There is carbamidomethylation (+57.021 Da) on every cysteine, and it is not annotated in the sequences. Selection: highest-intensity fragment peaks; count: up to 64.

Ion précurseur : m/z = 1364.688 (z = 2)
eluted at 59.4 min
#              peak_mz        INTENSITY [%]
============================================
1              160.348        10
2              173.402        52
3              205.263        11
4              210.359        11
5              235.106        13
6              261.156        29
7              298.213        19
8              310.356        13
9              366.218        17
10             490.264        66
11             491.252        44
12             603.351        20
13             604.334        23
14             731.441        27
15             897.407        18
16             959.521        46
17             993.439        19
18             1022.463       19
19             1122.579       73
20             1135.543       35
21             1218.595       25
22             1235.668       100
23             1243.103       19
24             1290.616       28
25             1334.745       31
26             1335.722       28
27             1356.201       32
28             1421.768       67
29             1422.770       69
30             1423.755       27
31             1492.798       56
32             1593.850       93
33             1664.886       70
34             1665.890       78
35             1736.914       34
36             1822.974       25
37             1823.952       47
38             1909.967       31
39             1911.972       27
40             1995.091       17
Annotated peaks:
ion	m/z
y2 +NK	261.156
y4 +TQ	490.264
y5 +I	603.351
y8 +NQ(+0.98)L	959.521
y9 +Y	1122.579
y10 +L	1235.668
y11 +V	1334.745
y12 +S	1421.768
y13 +A	1492.798
y14 +T	1593.850
y15 +A	1664.886
y17 +SA	1822.974
y18 +S	1909.967
b3 +LIA	298.213
b9	993.439
b11 +AA	1135.543
y23-NH3 2+	1243.103
precursor-NH3 2+	1356.201
AY internal	235.106
y12 iso1	1422.770
y15 iso1	1665.890
Plausible peptides:
- LIAYN(+0.98)DQSSAATASVLYNQ(+0.98)LITQNK - long shot, 20%
- LIAYNDQ(+0.98)SSAATASVLYNQ(+0.98)LITQNK - long shot, 15%
- LIAYN(+0.98)DQSSAATASVLYNQLITQ(+0.98)NK - long shot, 15%
- LIAYN(+0.98)DQSSAATASVLYN(+0.98)QLITQNK - long shot, 15%
Positional isomers that this scan does not fully resolve.
Neutral mass: 2727.361 Da

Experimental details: The sample analysed here came from Ferrimicrobium acidiphilum DSM 19497. Sample conditions: run type: fraction series; strain: DSM 19497; material: cells; fraction: basic reverse phase fraction 01. The digestion used trypsin. Instrument used: Orbitrap Fusion. Fragmentation used: HCD.